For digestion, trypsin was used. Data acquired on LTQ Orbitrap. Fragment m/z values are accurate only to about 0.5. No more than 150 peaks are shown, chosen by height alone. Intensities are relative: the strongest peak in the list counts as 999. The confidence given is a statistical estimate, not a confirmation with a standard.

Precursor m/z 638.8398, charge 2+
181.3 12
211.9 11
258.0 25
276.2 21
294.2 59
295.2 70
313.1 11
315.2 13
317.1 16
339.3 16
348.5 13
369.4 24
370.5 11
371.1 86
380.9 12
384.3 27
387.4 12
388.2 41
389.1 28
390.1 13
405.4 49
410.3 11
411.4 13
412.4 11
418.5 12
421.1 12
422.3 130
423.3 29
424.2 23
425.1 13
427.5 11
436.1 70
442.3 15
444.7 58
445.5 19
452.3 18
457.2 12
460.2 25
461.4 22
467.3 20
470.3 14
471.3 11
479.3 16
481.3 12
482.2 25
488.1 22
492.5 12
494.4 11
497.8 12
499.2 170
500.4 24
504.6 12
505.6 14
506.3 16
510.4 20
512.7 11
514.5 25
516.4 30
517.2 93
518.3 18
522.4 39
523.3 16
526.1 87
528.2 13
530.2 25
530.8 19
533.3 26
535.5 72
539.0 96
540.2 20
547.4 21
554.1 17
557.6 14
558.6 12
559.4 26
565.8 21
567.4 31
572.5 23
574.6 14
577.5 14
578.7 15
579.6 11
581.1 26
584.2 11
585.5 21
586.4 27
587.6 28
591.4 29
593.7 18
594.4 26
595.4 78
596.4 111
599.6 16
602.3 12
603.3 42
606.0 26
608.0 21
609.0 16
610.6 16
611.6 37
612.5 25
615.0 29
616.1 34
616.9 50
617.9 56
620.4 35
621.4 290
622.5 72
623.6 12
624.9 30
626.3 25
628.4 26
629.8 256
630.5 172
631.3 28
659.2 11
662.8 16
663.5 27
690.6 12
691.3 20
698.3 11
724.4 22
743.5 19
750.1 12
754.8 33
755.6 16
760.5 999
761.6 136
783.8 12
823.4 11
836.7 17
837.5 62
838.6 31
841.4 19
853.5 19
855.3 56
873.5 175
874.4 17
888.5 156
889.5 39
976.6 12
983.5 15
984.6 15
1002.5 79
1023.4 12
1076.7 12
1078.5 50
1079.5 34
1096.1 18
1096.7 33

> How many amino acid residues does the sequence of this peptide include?
11 residues long.

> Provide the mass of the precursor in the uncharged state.
With 1.00728 as the proton mass, (m/z − 1.00728) × 2 = 1275.665 Da.

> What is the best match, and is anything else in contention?
EAGMQPQLQIR[Label:13C(6)]
Estimated confidence: 99%

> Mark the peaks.
y2 +IR[Label:13C(6)]: 294.2
y3 +Q: 422.3
y4 +L: 535.5
y5 +Q: 663.5
y6 +P: 760.5
y7 +Q: 888.5
y9++ +GM: 539.0
b5: 517.2
y2-H2O: 276.2
y3-NH3: 405.4
y8-NH3: 1002.5
b4-H2O: 371.1
b5-H2O: 499.2
b6-H2O: 596.4
b7-H2O: 724.4
b8-H2O: 837.5
b10-H2O: 1078.5
prec-H2O++: 629.8
y3 isotope: 423.3
y6 isotope: 761.6
b8-H2O isotope: 838.6
y7 isotope: 889.5

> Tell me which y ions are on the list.
y2, y3, y4, y5, y6, y7 and y9.